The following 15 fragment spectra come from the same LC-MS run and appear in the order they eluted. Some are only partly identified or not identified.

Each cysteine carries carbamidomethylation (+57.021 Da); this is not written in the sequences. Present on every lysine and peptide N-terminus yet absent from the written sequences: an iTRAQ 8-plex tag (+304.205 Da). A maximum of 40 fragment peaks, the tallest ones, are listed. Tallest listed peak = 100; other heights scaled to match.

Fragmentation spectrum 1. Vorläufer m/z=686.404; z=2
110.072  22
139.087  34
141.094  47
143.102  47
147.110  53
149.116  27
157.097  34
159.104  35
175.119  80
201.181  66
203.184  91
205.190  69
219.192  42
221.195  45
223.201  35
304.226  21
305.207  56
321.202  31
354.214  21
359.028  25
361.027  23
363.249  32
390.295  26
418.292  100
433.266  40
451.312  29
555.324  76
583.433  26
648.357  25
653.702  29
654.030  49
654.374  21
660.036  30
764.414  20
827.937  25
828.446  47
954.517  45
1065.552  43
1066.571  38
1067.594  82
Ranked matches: none found

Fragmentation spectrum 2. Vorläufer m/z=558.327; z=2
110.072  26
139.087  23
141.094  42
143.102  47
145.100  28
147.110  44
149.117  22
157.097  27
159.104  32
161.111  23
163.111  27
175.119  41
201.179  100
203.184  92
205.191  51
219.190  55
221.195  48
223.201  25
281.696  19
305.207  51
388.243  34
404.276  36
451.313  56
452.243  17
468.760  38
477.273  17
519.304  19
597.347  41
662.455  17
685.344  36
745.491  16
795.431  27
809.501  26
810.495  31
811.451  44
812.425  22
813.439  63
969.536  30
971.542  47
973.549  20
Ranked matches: {"VDTHALR": "very low"}
Peak assignments:
  110.072 immonium H
  175.119 y1
  404.276 b1
  519.304 b2
  597.347 y5

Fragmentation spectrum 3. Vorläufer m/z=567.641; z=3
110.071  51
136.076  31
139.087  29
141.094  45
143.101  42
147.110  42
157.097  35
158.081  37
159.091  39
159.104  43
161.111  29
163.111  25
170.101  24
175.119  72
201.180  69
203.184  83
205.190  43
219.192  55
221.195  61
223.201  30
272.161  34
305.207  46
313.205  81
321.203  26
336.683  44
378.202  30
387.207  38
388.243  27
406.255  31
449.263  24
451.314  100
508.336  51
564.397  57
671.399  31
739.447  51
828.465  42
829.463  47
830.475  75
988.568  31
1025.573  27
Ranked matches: {"THETWAYGK": "high"}
Peak assignments:
  110.071 immonium H
  136.076 immonium Y
  159.091 immonium W
  272.161 b2 2+
  336.683 b3 2+
  378.202 b4-H2O 2+
  387.207 b4 2+
  406.255 b1
  451.314 y1
  508.336 y2
  671.399 y3

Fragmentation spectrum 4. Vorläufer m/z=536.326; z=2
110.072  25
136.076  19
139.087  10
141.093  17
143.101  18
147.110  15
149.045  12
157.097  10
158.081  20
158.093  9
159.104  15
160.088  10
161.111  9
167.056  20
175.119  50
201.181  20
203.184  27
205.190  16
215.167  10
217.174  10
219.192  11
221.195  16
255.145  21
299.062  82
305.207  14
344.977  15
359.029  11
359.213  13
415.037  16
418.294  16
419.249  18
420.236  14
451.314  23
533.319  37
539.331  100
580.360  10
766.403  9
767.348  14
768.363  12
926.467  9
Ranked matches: {"DIPLPGR": "very low", "IDPVAPR": "very low"}
More than one peptide fits the precursor and some of the fragments.
Peak assignments for the leading candidate:
  158.093 y1-NH3
  175.119 y1
  420.236 b1
  533.319 b2
  539.331 y5

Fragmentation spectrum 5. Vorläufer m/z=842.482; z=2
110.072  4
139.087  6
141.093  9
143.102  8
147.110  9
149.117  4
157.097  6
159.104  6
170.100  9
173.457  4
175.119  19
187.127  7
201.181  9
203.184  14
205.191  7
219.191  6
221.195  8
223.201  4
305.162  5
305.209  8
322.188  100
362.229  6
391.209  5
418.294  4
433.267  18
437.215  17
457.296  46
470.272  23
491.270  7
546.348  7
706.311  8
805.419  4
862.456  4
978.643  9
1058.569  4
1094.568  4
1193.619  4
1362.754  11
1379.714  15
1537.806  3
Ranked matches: {"QLKPGDN[+0.9840]FR": "high"}
Peak assignments:
  175.119 y1
  305.162 y2-NH3
  305.209 cleaved tag
  322.188 y2
  433.267 b1
  437.215 y3
  546.348 b2
  706.311 y6
  978.643 b3
  1362.754 b7

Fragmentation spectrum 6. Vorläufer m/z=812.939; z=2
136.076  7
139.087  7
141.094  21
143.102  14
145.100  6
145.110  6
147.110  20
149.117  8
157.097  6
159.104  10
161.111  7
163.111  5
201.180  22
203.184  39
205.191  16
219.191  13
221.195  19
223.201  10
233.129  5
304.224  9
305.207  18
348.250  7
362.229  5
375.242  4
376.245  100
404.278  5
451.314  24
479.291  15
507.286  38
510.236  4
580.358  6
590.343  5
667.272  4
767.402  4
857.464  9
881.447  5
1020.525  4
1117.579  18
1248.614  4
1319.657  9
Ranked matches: {"MAYPNYEK with an M+1 precursor": "fairly high", "AMYPNYEK with an M+1 precursor": "very low", "MAPYNYEK with an M+1 precursor": "very low"}
These differ by one swap of neighbours.
Peak assignments for the leading candidate:
  136.076 immonium Y
  451.314 y1
  479.291 a2
  507.286 b2
  580.358 y2
  767.402 b4
  857.464 y4
  881.447 b5
  1117.579 y6

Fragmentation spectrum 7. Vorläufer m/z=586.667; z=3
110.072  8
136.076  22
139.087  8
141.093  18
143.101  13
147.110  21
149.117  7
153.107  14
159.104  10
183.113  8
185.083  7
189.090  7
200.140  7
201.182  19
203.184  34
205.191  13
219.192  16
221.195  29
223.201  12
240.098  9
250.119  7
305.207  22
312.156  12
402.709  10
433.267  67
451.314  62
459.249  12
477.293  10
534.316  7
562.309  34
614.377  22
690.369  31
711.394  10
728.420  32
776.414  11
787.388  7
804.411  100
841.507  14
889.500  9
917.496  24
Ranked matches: {"QEQNIINYK": "high"}
Peak assignments:
  136.076 immonium Y
  433.267 b1
  451.314 y1
  534.316 a2
  562.309 b2
  614.377 y2
  690.369 b3
  711.394 y3-NH3
  728.420 y3
  776.414 a4
  787.388 b4-NH3
  804.411 b4
  841.507 y4
  889.500 a5
  917.496 b5

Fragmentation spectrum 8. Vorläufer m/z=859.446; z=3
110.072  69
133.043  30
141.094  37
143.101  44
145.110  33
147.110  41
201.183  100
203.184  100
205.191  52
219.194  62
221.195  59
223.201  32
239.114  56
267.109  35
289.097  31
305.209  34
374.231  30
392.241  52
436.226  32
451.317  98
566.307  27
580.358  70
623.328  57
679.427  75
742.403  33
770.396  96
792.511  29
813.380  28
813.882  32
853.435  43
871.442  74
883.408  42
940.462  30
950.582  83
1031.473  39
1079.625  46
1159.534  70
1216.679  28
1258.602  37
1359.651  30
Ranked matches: {"SSSGFTCQVTHEGTIVEK with an M+1 precursor": "high"}
Peak assignments:
  110.072 immonium H
  133.043 immonium C(cam)
  239.114 internal TH
  267.109 internal HE
  289.097 internal CQ
  305.209 cleaved tag
  392.241 b1
  451.317 y1
  566.307 b3
  580.358 y2
  623.328 b4
  679.427 y3
  742.403 a5
  770.396 b5
  792.511 y4
  813.380 b12 2+
  813.882 b12 2+ M+1
  853.435 precursor-NH3 3+
  871.442 b6
  883.408 b14-H2O 2+
  950.582 y6
  1031.473 b7
  1079.625 y7
  1159.534 b8
  1216.679 y8
  1258.602 b9
  1359.651 b10

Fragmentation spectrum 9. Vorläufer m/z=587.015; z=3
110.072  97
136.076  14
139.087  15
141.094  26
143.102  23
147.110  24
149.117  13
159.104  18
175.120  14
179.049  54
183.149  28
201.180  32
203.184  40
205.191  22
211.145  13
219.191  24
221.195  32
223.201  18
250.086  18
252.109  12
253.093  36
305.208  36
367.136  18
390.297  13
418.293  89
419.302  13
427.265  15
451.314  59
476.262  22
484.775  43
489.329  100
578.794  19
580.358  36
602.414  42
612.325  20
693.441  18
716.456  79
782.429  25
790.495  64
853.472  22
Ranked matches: {"LAINHDPLEK with an M+1 precursor": "high"}
Peak assignments:
  110.072 immonium H
  183.149 internal PL-CO
  211.145 internal PL
  252.109 internal NH
  253.093 internal HD
  367.136 internal NHD
  390.297 a1
  418.293 b1
  427.265 b5 2+
  451.314 y1
  476.262 b6-NH3 2+
  484.775 b6 2+
  489.329 b2
  580.358 y2
  602.414 b3
  693.441 y3
  716.456 b4
  790.495 y4

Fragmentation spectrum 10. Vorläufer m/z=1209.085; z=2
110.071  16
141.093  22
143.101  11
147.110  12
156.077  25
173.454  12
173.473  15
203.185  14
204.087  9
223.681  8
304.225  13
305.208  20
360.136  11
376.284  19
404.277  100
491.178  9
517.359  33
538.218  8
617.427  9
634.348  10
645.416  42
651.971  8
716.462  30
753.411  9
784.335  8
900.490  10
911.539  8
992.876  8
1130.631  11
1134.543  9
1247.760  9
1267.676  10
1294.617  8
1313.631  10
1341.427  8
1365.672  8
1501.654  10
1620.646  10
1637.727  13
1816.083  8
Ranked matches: {"VIQAPSETHITTTDQMGM[+15.9949]H": "medium", "VIQAPSETHITTTDQM[+15.9949]GMH": "very low"}
Localization is not certain.
Peak assignments for the leading candidate:
  110.071 immonium H
  156.077 y1
  360.136 y3
  376.284 a1
  404.277 b1
  491.178 y4
  517.359 b2
  617.427 a3
  634.348 b9 2+
  645.416 b3
  716.462 b4
  1130.631 b8
  1267.676 b9

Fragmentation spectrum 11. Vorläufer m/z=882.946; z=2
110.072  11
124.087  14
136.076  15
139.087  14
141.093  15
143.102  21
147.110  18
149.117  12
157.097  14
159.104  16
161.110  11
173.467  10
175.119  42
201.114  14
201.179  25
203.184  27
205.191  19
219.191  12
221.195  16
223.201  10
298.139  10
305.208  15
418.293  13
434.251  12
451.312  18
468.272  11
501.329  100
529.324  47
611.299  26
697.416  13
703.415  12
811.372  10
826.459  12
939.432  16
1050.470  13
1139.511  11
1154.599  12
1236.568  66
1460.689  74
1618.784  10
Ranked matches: {"E[-18.0106]LPAEQAEYCIR": "low"}
Peak assignments:
  136.076 immonium Y
  175.119 y1
  298.139 internal PAE
  501.329 a2
  529.324 b2
  611.299 y4
  697.416 b4
  811.372 y6
  826.459 b5
  939.432 y7
  1050.470 y8-H2O
  1139.511 y9
  1154.599 b8
  1236.568 y10
  1460.689 b10-NH3

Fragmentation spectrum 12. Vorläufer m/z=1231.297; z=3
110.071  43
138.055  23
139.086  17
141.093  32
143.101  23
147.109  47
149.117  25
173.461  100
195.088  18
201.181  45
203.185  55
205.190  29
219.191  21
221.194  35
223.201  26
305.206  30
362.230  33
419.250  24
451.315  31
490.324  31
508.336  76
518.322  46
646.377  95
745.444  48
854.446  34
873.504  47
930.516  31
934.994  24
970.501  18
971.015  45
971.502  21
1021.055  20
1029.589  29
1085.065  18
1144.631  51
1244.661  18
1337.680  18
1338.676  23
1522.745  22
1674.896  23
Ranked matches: {"GGVQVQGVDVSSSLGHGAVEGQGPSLESGSN[+0.9840]GK with an M+2 precursor": "fairly high"}
Peak assignments:
  110.071 immonium H
  195.088 internal GH
  362.230 b1
  419.250 b2
  451.315 y1
  490.324 a3
  508.336 y2
  518.322 b3
  646.377 b4
  745.444 b5
  854.446 y6
  873.504 b6
  930.516 b7
  934.994 b17 2+
  970.501 b18 2+
  1029.589 b8
  1144.631 b9
  1337.680 y11
  1338.676 y11 M+1
  1522.745 y13
  1674.896 b15

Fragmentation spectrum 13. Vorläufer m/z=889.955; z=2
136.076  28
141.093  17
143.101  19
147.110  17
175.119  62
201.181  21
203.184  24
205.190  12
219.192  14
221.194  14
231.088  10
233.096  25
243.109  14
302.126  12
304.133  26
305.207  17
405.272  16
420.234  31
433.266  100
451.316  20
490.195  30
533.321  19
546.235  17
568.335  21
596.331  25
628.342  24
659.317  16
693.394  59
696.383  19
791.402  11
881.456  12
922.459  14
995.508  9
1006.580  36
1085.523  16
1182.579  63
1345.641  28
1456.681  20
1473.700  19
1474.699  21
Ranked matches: {"QYPYNDLYLER with an M+1 precursor": "high"}
Peak assignments:
  136.076 immonium Y
  175.119 y1
  405.272 a1
  433.266 b1
  490.195 internal PYND
  568.335 a2
  596.331 b2
  693.394 b3
  791.402 y6-NH3
  922.459 y7
  1085.523 b6
  1182.579 y9
  1345.641 y10

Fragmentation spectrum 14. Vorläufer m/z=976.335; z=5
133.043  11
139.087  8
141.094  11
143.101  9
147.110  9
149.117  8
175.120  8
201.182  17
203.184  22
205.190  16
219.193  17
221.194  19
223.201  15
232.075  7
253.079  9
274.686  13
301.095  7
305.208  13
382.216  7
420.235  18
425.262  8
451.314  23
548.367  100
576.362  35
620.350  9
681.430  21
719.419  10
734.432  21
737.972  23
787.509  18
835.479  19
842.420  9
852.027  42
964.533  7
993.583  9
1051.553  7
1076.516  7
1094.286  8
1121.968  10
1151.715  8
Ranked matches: {"DTVVKPLIVEPEGIEKEETFNTLVCASETGEPK with an M+2 precursor": "fairly high", "DTVVKPLIVEPEGIEKEETFN[+0.9840]TLVCASETGEPK with an M+1 precursor": "very low"}
Deamidation and a 13C precursor both add about 1 Da.
Peak assignments for the leading candidate:
  133.043 immonium C(cam)
  232.075 internal CA
  274.686 y2 2+
  305.208 cleaved tag
  420.235 b1
  451.314 y1
  548.367 y2
  576.362 b5 2+
  620.350 b3
  681.430 b7 2+
  719.419 b4
  734.432 y4
  737.972 b8 2+
  787.509 b9 2+
  835.479 y5
  852.027 b10 2+
  964.533 y6
  993.583 b13 2+
  1051.553 y7
  1094.286 b21 3+
  1151.715 b5

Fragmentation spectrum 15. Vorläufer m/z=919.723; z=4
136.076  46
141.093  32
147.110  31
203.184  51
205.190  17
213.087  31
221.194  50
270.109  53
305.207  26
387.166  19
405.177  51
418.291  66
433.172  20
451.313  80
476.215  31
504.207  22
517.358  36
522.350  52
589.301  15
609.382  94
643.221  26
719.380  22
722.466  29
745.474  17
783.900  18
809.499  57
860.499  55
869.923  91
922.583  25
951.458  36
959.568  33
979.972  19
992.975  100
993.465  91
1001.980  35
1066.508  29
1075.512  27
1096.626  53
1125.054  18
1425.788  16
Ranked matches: {"LVIDDVHPEDEGDYTFVPDGYALSLSAK with an M+2 precursor": "high"}
Peak assignments:
  136.076 immonium Y
  213.087 internal PD
  270.109 internal PDG
  418.291 b1
  433.172 internal PDGY
  451.313 y1
  504.207 internal PDGYA
  517.358 b2
  522.350 y2
  609.382 y3
  643.221 internal PEDEGD
  719.380 b10 2+
  722.466 y4
  745.474 b4
  783.900 b11 2+
  809.499 y5
  860.499 b5
  869.923 b13 2+
  922.583 y6
  951.458 b14 2+
  959.568 b6
  992.975 b15-H2O 2+
  1001.980 b15 2+
  1066.508 b16-H2O 2+
  1075.512 b16 2+
  1096.626 b7
  1125.054 b17 2+
  1425.788 y11

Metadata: Source species: Sus scrofa domesticus. Muscle lysed in SDS/urea buffer with PMSF, reduced with TCEP, alkylated with iodoacetamide, trypsin digested, iTRAQ 8-plex labelled, pooled and fractionated; nano-LC-MS/MS on an Orbitrap instrument. Sample conditions: run type: fraction series; strain: Duroc x Landrace x Large White crossbred; material: longissimus dorsi skeletal muscle; multiplexed diets: control (1.31% lysine), lysine deficiency (0.83% lysine), lysine rescue, pooled reference; fraction: 12. Digestion was done with trypsin. Fragmentation by HCD; spectra measured on Orbitrap Fusion.